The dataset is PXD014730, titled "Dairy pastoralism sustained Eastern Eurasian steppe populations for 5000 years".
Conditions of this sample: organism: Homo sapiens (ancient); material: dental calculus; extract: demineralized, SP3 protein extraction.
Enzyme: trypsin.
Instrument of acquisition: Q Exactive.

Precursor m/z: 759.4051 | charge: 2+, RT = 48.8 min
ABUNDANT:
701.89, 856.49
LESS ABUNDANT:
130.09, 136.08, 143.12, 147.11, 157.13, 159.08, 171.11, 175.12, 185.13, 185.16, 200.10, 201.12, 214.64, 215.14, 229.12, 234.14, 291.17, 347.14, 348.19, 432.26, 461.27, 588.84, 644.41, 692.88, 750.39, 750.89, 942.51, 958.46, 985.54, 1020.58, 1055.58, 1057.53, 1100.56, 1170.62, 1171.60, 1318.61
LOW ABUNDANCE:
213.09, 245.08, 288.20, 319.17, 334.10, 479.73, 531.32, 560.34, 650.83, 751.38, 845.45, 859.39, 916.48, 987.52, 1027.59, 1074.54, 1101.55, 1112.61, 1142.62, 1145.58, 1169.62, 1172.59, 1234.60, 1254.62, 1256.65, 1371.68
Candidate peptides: {"DPERPYTVVLGGSK": "99%"}
Formula: C67H108N18O22
Monoisotopic mass: 1516.7886 Da
Precursor error: +4.7 ppm
Share of listed intensity explained: 53%
Cleavages seen: 11 of 13
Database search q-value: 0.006
Termini: one end was not made by the enzyme
Stretches of unproven order: P5-T7
Peak identities:
701.89	y13++
348.19	y4
147.11	y1
136.08	immonium Y
461.27	y5
1057.53	b9
130.09	y1-NH3
201.12	TV internal
234.14	y2
958.46	b8
1020.58	y10
1170.62	b10
750.89	precursor-NH3++
692.88	y13-H2O++
171.11	LG internal
588.84	y11++
143.12	LG-CO internal
291.17	y3
750.39	precursor-H2O++
560.34	y6
213.09	b2
1371.68	b13
859.39	b7
479.73	b8++
1142.62	a10